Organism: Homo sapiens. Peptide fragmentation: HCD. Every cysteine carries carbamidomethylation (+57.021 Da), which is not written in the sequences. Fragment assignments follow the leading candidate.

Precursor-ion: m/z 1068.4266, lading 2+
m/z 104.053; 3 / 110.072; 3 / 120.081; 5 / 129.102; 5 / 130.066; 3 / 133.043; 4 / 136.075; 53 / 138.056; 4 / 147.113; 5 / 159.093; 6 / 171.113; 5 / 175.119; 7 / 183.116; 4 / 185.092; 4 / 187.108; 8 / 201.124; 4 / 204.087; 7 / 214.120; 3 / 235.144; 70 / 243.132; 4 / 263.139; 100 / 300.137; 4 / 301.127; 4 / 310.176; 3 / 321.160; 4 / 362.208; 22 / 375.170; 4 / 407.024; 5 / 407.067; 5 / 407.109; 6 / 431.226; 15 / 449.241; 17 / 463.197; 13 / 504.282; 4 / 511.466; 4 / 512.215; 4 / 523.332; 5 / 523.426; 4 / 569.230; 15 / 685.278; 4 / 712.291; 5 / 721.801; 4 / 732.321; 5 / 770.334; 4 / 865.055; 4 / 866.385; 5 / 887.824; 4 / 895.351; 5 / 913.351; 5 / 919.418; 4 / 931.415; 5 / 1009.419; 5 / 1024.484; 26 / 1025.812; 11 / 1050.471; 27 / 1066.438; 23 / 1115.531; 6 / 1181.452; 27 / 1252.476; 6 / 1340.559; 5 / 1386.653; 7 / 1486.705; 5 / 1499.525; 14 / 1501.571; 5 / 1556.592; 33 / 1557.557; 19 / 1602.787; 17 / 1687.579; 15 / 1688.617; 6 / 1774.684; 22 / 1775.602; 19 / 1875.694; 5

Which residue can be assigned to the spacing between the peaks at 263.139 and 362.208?
The gap is 99.069, which matches valine (V), residue mass 99.068.

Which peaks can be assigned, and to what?
y4	569.230
y6 +YY	895.351
y8 +GG	1009.419
y9 +G	1066.438
y10 +N[Deamidated]	1181.452
y11 +A	1252.476
y13 +SC	1499.525
y14 +G	1556.592
y16++ +SM	887.824
b2 +YV	263.139
b3 +V	362.208
b4 +S	449.241
b4-H2O	431.226
a2	235.144
VS internal	187.108
YH internal	301.127
VSMG internal	375.170
immonium M	104.053
immonium H	110.072
immonium C(cam)	133.043
immonium Y	136.075

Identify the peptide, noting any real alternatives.
YVVSMGSCAN[Deamidated]GGGYYHYSY
Conf.: confident

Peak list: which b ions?
b2, b3 and b4.

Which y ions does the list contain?
y4, y6, y8, y9, y10, y11, y13, y14 and y16.

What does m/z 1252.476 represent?
m/z 1252.476, ion y11, the last 11 residues (ANGGGYYHYSY), charge 1+.